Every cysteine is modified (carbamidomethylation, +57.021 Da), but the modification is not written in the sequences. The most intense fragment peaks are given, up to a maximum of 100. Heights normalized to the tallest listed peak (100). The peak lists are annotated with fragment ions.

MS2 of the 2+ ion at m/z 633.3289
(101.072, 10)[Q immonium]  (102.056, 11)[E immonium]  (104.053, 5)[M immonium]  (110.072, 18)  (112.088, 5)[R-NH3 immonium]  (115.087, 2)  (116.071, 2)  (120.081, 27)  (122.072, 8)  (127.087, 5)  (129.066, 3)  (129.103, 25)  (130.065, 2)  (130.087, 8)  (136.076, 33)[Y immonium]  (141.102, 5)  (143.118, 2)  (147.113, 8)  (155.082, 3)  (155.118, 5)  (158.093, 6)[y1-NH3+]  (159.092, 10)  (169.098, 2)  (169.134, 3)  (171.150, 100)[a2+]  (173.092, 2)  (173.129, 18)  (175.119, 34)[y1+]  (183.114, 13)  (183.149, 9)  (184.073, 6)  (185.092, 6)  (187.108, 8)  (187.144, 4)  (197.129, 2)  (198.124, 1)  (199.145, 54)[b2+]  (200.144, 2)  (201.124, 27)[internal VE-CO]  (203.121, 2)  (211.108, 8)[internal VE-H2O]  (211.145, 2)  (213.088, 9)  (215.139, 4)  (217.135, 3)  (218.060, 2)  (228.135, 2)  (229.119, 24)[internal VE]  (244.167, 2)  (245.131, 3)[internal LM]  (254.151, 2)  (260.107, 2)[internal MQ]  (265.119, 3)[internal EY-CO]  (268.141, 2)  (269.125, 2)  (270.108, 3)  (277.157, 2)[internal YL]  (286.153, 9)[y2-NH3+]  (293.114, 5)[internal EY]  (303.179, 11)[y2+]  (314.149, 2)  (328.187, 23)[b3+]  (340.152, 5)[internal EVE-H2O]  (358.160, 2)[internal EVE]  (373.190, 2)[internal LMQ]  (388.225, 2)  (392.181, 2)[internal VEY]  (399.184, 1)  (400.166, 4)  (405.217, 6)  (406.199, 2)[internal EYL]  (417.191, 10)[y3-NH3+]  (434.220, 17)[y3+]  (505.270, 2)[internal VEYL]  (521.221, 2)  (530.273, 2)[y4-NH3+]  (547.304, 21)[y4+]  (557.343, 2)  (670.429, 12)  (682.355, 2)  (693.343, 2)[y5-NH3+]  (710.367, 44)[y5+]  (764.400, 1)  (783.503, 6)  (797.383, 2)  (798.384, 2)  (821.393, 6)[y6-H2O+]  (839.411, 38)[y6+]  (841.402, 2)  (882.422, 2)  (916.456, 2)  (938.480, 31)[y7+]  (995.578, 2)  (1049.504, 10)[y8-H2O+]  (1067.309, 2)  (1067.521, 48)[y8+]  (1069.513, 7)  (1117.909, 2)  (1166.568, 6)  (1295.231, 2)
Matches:
#1 VVEVEYLMQR - secure
Modified residues: none
Share of listed intensity explained: 66%
Backbone bonds with an ion: 8 of 9
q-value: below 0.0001
Protein match: Chorismate mutase (NCU07725, Q7S8R4)
Position in protein: 253-262
Measured neutral mass: 1264.643 Da
Stretches of unproven order: none

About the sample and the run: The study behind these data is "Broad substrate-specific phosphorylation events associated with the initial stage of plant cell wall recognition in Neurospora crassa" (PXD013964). The sample is from Neurospora crassa. The proteins underwent trypsin digestion. The spectra were recorded on Q Exactive.